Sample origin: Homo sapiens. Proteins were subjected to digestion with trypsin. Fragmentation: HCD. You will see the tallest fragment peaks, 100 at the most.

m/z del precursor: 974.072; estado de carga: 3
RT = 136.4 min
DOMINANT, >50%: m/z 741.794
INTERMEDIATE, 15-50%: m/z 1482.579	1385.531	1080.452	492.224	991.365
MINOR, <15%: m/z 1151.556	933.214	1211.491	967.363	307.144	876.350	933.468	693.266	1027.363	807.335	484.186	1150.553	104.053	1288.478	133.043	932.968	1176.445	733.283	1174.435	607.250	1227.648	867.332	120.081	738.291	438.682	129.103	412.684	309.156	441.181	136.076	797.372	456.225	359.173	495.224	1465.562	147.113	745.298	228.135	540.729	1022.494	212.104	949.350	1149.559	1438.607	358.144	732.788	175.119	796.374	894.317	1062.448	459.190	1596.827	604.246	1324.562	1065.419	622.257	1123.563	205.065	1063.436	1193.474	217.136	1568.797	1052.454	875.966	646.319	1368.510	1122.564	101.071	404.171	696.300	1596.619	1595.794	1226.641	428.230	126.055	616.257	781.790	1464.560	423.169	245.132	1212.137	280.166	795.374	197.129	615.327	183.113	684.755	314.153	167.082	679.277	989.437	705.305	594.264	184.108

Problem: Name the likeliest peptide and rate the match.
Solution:
1. C[Carbamidomethyl]PVTYGQ[Deamidated]C[Carbamidomethyl]LMLNPPNFC[Carbamidomethyl]EMDGQC[Carbamidomethyl]K (near certain)

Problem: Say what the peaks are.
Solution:
147.113  y1
307.144  y2
492.224  y4
607.250  y5
738.291  y6
867.332  y7
1027.363  y8
1174.435  y9
1288.478  y10
1385.531  y11
693.266  y11²⁺
1482.579  y12
741.794  y12²⁺
1596.619  y13
807.335  b7
967.363  b8
1080.452  b9
1211.491  b10
1324.562  b11
1438.607  b12
129.103  y1-H2O
1368.510  y11-NH3
684.755  y11-NH3²⁺
1464.560  y12-H2O
1465.562  y12-NH3
732.788  y12-H2O²⁺
733.283  y12-NH3²⁺
949.350  b8-H2O
1062.448  b9-H2O
1193.474  b10-H2O
133.043  a1
1052.454  a9
184.108  internal NP-CO
197.129  internal PV
212.104  internal NP
217.136  internal LM-CO
228.135  internal LN
245.132  internal LM
309.156  internal NPP
359.173  internal MLN
456.225  internal MLNP
616.257  internal PPNFC[Carbamidomethyl]
745.298  internal PPNFC[Carbamidomethyl]E
101.071  imm. Q
104.053  imm. M
120.081  imm. F
136.076  imm. Y

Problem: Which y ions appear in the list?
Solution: y1, y2, y4, y5, y6, y7, y8, y9, y10, y11, y12 and y13.

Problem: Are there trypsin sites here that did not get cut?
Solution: Zero missed sites.

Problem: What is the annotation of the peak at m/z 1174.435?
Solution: Peak at m/z 1174.435, assigned y9: the last 9 residues (FCEMDGQCK), charge 1+.

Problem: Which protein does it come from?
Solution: Antileukoproteinase (SLPI, P03973), residues 89 to 112.